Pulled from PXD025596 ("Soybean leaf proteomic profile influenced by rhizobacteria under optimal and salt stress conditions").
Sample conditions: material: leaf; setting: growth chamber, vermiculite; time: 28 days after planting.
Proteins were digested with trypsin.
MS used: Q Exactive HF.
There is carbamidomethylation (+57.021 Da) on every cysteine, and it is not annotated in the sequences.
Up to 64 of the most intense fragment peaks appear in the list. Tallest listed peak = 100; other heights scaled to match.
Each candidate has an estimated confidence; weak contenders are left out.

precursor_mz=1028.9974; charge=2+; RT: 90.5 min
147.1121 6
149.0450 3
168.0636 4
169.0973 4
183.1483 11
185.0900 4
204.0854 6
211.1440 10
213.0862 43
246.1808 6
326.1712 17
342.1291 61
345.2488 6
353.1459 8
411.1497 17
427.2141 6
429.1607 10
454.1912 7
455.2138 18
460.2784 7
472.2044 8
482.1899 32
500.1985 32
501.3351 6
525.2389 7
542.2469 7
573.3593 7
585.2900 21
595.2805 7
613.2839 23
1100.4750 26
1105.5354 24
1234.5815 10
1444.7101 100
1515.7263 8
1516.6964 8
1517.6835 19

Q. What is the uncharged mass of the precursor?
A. 2055.980 Da, which is the difference m/z − 1.00728 multiplied by 2.

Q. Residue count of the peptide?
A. A total of 19 residues.

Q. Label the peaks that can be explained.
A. 147.1121 y1, 169.0973 AP internal, 183.1483 a2, 185.0900 PD-CO internal, 211.1440 b2, 213.0862 PD internal, 246.1808 y2, 326.1712 b3, 342.1291 PDE internal, 345.2488 y3, 429.1607 PDES internal, 455.2138 b4, 460.2784 y4, 500.1985 PDESA internal, 542.2469 b5, 573.3593 y5, 585.2900 a6, 613.2839 b6, 1105.5354 y10, 1234.5815 y11, 1444.7101 y13

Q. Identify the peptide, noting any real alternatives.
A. IPDESAPLESEDSNLDVVK, 0.99

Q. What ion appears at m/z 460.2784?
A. The peak at m/z 460.2784 belongs to y4, i.e. the last 4 residues (DVVK), charge 1+.

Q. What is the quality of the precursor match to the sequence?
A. Theoretical m/z 1028.9997; mass error -2.2 ppm.